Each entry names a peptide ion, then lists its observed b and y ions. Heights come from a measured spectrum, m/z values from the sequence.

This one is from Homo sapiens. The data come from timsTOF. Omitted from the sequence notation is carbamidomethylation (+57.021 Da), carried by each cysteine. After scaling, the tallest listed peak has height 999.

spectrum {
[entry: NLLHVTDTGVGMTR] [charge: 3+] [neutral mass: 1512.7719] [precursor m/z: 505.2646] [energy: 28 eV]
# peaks
picco 276.167: 265 "y2"
picco 407.207: 91 "y3"
picco 464.229: 999 "y4"
picco 478.277: 340 "b4"
picco 563.297: 333 "y5"
picco 577.346: 250 "b5"
picco 620.318: 356 "y6"
picco 793.420: 553 "b7"
picco 894.468: 431 "b8"
picco 937.441: 560 "y9"
picco 951.489: 447 "b9"
}

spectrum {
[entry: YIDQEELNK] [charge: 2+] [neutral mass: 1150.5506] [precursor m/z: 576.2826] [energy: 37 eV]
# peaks
picco 261.156: 699 "y2"
picco 374.240: 461 "y3"
picco 392.182: 999 "b3"
picco 503.282: 307 "y4"
picco 520.240: 577 "b4"
picco 632.325: 784 "y5"
picco 760.384: 692 "y6"
picco 875.411: 92 "y7"
picco 988.495: 484 "y8"
}

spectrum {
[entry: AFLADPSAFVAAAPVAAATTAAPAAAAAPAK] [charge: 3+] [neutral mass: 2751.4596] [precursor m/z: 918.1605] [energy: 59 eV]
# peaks
picco 218.150: 583 "y2"
picco 219.113: 200 "b2"
picco 315.203: 815 "y3"
picco 332.197: 200 "b3"
picco 384.224: 464 "y9 2+"
picco 386.240: 639 "y4"
picco 455.261: 448 "y11 2+"
picco 457.277: 919 "y5"
picco 518.261: 743 "b5"
picco 556.309: 679 "y13 2+"
picco 599.351: 208 "y7"
picco 627.346: 671 "y15 2+"
picco 767.441: 464 "y9"
picco 773.383: 751 "b8"
picco 838.478: 799 "y10"
picco 909.515: 440 "y11"
picco 920.451: 416 "b9"
picco 1010.563: 999 "y12"
picco 1019.520: 88 "b10"
picco 1111.611: 496 "y13"
picco 1161.594: 256 "b12"
picco 1232.631: 224 "b13"
picco 1253.685: 240 "y15"
}